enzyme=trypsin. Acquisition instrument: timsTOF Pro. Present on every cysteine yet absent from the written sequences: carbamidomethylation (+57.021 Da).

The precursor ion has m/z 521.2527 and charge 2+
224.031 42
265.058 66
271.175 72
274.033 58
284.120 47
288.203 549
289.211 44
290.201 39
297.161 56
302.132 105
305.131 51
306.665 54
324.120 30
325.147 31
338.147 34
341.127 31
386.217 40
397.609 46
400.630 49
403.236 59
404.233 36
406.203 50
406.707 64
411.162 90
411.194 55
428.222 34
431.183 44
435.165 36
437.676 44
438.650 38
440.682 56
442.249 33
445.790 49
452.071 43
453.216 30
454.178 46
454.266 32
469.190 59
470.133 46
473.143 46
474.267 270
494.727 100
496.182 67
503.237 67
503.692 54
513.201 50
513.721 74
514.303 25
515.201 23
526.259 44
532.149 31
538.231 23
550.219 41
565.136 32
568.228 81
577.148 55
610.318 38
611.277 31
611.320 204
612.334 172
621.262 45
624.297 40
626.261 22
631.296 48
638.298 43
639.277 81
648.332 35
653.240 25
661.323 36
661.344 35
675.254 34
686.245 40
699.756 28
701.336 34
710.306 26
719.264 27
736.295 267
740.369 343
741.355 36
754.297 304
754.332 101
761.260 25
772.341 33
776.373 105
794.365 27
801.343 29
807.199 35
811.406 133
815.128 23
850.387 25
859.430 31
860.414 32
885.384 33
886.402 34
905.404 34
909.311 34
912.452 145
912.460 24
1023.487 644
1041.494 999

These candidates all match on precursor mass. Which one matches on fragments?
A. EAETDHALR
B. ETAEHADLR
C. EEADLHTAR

B
Series b and y, matched ions: 5 for A, 13 for B and 1 for C.

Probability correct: 99%
Peak identities:
- 271.175: y2-NH3
- 284.120: b3-H2O
- 288.203: y2
- 297.161: y5-H2O++
- 302.132: b3
- 338.147: int(AEH)
- 403.236: y3
- 406.203: y7++
- 431.183: b4
- 474.267: y4
- 550.219: b5-H2O
- 568.228: b5
- 611.277: a6
- 611.320: y5
- 621.262: b6-H2O
- 639.277: b6
- 736.295: b7-H2O
- 740.369: y6
- 754.297: b7
- 794.365: y7-NH3
- 811.406: y7
- 912.452: y8
- 1041.494: prec